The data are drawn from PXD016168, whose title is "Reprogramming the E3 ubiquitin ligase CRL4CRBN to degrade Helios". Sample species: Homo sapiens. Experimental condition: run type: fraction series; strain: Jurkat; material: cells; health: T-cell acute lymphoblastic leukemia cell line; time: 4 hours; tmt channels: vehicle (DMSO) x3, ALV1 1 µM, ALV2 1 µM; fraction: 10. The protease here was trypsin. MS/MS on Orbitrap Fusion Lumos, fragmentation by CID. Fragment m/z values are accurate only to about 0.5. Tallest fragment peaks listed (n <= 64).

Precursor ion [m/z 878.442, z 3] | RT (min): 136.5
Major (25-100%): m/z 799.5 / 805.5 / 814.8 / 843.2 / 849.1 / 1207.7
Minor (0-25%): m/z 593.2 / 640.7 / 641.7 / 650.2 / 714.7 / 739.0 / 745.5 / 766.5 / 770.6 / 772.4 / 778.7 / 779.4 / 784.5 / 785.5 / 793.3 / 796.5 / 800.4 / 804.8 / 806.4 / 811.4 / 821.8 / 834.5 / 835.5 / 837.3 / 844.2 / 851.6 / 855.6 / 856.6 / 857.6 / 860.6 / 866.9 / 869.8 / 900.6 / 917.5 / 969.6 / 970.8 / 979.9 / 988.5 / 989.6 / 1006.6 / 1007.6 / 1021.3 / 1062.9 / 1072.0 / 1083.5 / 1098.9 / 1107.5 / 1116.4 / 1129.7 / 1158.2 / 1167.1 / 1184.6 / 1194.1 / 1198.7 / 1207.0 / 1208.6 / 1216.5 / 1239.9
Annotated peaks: b13-H2O++ 805.5; b14++ 843.2; b13++ 814.8; b11++ 714.7; b22++ 1216.5; y11+ 1006.6; b6+ 855.6; b5+ 784.5; b5-H2O+ 766.5; b7+ 969.6; y11+ M+1 1007.6; b8+ 1083.5; b9+ 1184.6; y9+ 834.5; y11-H2O+ 988.5
ID: (+229.16)-LVQDVANNTNEEAGDGTTTATVLA (prob. 90%)
PTMs: a TMT 6/10/11-plex tag on the N-terminus
Formula: C106[13C]4H182N29[15N]O44
Theoretical neutral mass: 2632.3031 Da
Bond coverage: 10 of 23
Species: Homo sapiens
Observed mass: 2632.304 Da
Peptide ends: one end was not made by the enzyme
Stretches of unproven order: L1-V5, N10-E11, E12-A13, G16-V22, L23-A24